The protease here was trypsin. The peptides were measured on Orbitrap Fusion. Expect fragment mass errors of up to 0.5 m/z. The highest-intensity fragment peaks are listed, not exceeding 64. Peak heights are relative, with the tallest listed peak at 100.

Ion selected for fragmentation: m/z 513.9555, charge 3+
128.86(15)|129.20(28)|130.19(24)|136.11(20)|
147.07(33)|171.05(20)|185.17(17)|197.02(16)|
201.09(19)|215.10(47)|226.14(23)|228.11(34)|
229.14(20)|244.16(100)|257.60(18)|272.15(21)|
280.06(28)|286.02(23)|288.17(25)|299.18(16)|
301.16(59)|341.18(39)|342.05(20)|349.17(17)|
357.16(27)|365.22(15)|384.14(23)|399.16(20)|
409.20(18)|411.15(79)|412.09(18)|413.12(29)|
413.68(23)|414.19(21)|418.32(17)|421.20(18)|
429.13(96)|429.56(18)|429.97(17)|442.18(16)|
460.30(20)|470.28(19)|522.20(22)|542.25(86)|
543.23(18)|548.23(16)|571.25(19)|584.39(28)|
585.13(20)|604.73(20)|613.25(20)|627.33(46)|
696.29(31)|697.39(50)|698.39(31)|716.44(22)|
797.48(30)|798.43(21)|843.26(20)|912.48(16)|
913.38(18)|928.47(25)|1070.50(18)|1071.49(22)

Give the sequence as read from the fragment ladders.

The precursor's neutral mass is 1538.845 Da, given m/z 513.9555 and charge 3+.

The y ladder begins at 19.018 (water plus a proton) and is read from the C-terminus:
y1 147.07: +128.05 = K/Q
y2 244.16: +97.09 = P
y3 357.16: +113.00 = L/I
y4 470.28: +113.12 = L/I
y5 584.39: +114.11 = N
Delta (MH+ - last y): 955.46 = an unresolved gap

b series, N-terminal residue first, counted from a proton (1.007):
b2 301.16: +300.15 = possibly H + Y, or N + W
b3 429.13: +127.97 = K/Q
b4 542.25: +113.12 = L/I
b5 613.25: +71.00 = A
b 1070.50: +457.25 = an unresolved gap

From b 613.25, y 584.39 and the neutral mass: 343.22 = an unresolved gap

Combined: [gap 300.15](K/Q)LA[gap 343.22]NLLP(K/Q). These steps give only the mass of each gap. L stands for leucine or isoleucine, which have the same mass.

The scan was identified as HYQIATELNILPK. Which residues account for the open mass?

300.15 = HY (calculated 300.122)
343.22 = TEL (calculated 343.174)
The whole peptide comes to 1538.846 Da, against 1538.845 measured.

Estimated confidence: 99%
Peak labels:
147.07	y1
244.16	y2
357.16	y3
470.28	y4
584.39	y5
301.16	b2
429.13	b3
215.10	b3^2
542.25	b4
613.25	b5
1070.50	b9
226.14	y2-18
411.15	b3-18
696.29	b6-18
697.39	y6 or b12^2
136.11	Y immonium
543.23	b4+i